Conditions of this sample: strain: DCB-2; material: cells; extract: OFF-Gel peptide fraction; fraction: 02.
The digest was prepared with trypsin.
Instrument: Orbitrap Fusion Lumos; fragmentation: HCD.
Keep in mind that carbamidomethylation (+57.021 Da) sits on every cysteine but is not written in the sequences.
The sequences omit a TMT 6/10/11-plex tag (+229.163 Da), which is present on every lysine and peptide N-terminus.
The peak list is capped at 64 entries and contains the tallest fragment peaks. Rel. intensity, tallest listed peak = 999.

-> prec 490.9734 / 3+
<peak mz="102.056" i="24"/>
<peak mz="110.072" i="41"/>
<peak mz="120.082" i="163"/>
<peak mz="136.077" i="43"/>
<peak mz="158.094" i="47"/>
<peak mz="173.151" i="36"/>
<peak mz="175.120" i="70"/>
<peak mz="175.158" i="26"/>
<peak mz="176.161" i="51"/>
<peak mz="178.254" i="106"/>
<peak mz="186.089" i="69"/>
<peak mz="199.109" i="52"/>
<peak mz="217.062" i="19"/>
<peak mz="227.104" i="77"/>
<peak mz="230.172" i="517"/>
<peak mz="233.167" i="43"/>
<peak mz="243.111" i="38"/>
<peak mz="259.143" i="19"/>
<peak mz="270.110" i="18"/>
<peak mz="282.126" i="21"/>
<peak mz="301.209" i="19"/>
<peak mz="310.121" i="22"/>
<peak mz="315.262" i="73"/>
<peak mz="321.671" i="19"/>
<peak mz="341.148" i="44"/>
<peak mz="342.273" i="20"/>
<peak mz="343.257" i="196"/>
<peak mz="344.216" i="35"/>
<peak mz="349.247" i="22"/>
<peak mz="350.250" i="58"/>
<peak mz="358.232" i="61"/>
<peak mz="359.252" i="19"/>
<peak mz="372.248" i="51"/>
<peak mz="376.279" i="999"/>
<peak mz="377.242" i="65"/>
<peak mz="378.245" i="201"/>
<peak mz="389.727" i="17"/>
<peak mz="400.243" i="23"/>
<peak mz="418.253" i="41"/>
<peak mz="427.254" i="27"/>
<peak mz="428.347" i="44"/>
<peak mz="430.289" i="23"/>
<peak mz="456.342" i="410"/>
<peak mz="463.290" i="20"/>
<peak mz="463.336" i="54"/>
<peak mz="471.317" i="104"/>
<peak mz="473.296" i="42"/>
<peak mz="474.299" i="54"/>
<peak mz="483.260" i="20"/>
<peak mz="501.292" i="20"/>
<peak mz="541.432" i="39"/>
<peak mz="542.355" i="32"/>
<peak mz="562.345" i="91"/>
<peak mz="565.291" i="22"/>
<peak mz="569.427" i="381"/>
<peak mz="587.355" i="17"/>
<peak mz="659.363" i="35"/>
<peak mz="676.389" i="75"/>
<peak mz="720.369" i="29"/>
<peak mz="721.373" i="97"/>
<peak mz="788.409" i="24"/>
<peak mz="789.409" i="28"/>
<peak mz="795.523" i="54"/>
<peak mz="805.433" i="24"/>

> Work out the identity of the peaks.
- 376.279: y1
- 562.345: y3
- 676.389: y4
- 805.433: y5
- 343.257: b1
- 456.342: b2
- 569.427: b3
- 795.523: b5
- 359.252: y1-NH3
- 473.296: y2-H2O
- 659.363: y4-NH3
- 788.409: y5-NH3
- 315.262: a1
- 428.347: a2
- 541.432: a3
- 158.094: int. NA-CO
- 186.089: int. NA
- 199.109: int. PE-CO
- 227.104: int. PE
- 341.148: int. PEN
- 102.056: imm E
- 230.172: whole tag

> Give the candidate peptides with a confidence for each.
LLLPENADK
Estimated confidence: confident

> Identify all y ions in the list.
y1, y3, y4 and y5.